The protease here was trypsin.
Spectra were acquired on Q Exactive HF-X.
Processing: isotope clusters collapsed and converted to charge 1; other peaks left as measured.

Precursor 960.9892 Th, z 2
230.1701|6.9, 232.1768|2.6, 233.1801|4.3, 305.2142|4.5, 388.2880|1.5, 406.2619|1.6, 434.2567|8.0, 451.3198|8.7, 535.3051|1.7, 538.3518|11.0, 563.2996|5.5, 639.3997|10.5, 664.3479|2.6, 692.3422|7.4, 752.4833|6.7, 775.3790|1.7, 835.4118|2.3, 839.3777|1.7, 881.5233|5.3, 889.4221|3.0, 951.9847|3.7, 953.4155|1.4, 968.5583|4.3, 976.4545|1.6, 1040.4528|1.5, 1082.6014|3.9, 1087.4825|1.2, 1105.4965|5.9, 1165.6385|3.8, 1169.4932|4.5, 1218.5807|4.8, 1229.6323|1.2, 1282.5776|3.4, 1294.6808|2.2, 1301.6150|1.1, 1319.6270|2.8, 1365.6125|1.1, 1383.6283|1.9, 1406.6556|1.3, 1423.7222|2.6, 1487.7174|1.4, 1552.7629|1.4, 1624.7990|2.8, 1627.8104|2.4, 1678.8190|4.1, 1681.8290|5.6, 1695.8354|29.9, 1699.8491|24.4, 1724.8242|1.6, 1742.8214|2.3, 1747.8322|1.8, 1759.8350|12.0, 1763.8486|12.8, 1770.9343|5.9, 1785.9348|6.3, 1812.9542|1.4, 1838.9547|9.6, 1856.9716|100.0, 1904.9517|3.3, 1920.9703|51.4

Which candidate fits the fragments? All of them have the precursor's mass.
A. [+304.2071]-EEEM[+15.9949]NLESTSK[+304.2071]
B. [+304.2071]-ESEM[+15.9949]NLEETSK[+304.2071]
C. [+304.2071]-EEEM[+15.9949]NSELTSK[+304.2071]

C. The b and y ion matches total 14 for A, 7 for B and 18 for C.

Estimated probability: 99%
Fragment annotation: 305.2142 = cleaved tag, 406.2619 = a1, 434.2567 = b1, 451.3198 = y1, 535.3051 = a2, 538.3518 = y2, 563.2996 = b2, 639.3997 = y3, 664.3479 = a3, 692.3422 = b3, 752.4833 = y4, 775.3790 = b4-CH4SO, 839.3777 = b4, 881.5233 = y5, 889.4221 = b5-CH4SO, 951.9847 = parent-H2O(2+), 953.4155 = b5, 968.5583 = y6, 976.4545 = b6-CH4SO, 1040.4528 = b6, 1082.6014 = y7, 1105.4965 = b7-CH4SO, 1165.6385 = y8-CH4SO, 1169.4932 = b7, 1218.5807 = b8-CH4SO, 1229.6323 = y8, 1282.5776 = b8, 1294.6808 = y9-CH4SO, 1319.6270 = b9-CH4SO, 1365.6125 = b9-H2O, 1383.6283 = b9, 1406.6556 = b10-CH4SO, 1423.7222 = y10-CH4SO, 1487.7174 = y10, 1920.9703 = parent